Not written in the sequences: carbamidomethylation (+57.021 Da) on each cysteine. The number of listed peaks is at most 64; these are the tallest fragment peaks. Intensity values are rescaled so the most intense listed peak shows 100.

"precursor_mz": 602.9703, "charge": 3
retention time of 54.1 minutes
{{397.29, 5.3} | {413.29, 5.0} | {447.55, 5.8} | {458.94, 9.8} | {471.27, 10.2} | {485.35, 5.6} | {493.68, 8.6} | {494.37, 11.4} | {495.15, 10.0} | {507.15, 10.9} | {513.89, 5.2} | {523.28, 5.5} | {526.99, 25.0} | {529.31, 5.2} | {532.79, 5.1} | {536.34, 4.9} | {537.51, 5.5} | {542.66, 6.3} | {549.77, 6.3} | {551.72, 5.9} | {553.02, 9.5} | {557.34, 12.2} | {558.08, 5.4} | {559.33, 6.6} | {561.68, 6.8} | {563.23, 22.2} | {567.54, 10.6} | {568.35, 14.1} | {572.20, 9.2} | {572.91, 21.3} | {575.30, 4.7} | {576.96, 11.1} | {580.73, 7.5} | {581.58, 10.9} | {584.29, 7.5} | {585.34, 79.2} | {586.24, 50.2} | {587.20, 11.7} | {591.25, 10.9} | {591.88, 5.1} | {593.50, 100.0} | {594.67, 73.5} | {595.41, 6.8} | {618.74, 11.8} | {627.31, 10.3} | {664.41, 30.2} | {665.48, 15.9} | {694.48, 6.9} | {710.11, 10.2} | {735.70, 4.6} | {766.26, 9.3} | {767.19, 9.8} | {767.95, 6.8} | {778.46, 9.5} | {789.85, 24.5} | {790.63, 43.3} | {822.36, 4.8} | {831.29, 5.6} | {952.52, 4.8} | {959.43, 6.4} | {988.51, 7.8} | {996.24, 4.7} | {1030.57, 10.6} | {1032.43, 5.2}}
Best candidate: EVPSSWDSAALAGFIEK
Posterior probability: 0.99
Modified residues: none
Calculated monoisotopic mass: 1805.8836 Da
Error: +3.0 ppm
Bond coverage: 9 of 16
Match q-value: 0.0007
Order not shown by the fragments: E1-V2, P3-S4, S5-W6, D7-A9, I15-K17
Peak identities: 593.50 is y5, 664.41 is y6, 789.85 is y15++, 665.48 is y6 M+1, 1030.57 is b10, 710.11 is b14++, 471.27 is b9-H2O++, 561.68 is y11++, 959.43 is b9, 413.29 is b4, 536.34 is y4

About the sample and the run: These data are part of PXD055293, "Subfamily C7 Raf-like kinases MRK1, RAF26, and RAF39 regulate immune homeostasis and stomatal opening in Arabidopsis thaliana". Species: Arabidopsis thaliana. Conditions of this sample: extract: anti-GFP immunoprecipitation. enzyme=trypsin. Measurements were performed with Orbitrap Fusion as the instrument. Fragments were measured at unit resolution, so match them within 0.5 m/z.